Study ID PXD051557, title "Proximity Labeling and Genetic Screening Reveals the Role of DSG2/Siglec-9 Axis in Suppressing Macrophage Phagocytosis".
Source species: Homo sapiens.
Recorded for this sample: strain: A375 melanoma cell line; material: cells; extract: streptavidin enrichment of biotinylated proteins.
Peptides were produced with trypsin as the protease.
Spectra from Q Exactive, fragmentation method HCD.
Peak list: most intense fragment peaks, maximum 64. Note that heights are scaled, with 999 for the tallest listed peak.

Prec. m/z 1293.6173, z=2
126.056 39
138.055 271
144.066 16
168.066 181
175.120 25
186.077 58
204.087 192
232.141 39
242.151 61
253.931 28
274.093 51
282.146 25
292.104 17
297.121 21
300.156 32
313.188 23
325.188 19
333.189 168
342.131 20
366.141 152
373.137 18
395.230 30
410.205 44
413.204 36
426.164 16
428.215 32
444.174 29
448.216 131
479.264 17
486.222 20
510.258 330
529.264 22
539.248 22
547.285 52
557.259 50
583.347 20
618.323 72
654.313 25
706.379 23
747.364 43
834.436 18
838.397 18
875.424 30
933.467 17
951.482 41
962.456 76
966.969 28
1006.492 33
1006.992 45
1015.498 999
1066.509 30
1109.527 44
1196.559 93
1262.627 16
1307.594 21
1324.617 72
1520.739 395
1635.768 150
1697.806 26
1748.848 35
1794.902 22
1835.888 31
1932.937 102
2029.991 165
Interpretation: GALADEPPSLDPVQSFSQEAVDTGR
Confidence: 90%
Modifications: none; Error: -1.7 ppm; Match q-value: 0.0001; Neutral mass: 2585.220 Da; Residues the ladder does not order: G1-L3, P12-V13
Annotation:
| m/z | ion |
|---|---|
| 175.120 | y1 |
| 232.141 | y2 |
| 242.151 | b3 |
| 282.146 | int. PPS |
| 300.156 | int. LAD |
| 313.188 | b4 |
| 325.188 | int. PVQ |
| 333.189 | y3 |
| 342.131 | int. DEP |
| 395.230 | int. PPSL |
| 410.205 | b5-H2O |
| 413.204 | int. PSLD |
| 428.215 | b5 |
| 448.216 | y4 |
| 510.258 | int. PPSLD |
| 529.264 | a6 |
| 539.248 | b6-H2O |
| 547.285 | y5 |
| 557.259 | b6 |
| 618.323 | y6 |
| 654.313 | b7 |
| 747.364 | y7 |
| 838.397 | b9 |
| 875.424 | y8 |
| 933.467 | b10-H2O |
| 951.482 | b10 |
| 962.456 | y9 |
| 966.969 | y18^2+ |
| 1006.492 | y19-H2O^2+ |
| 1006.992 | y19-NH3^2+ |
| 1015.498 | y19^2+ |
| 1066.509 | b11 |
| 1109.527 | y10 |
| 1196.559 | y11 |
| 1262.627 | b13 |
| 1307.594 | y12-NH3 |
| 1324.617 | y12 |
| 1520.739 | y14 |
| 1635.768 | y15 |
| 1748.848 | y16 |
| 1835.888 | y17 |
| 1932.937 | y18 |
| 2029.991 | y19 |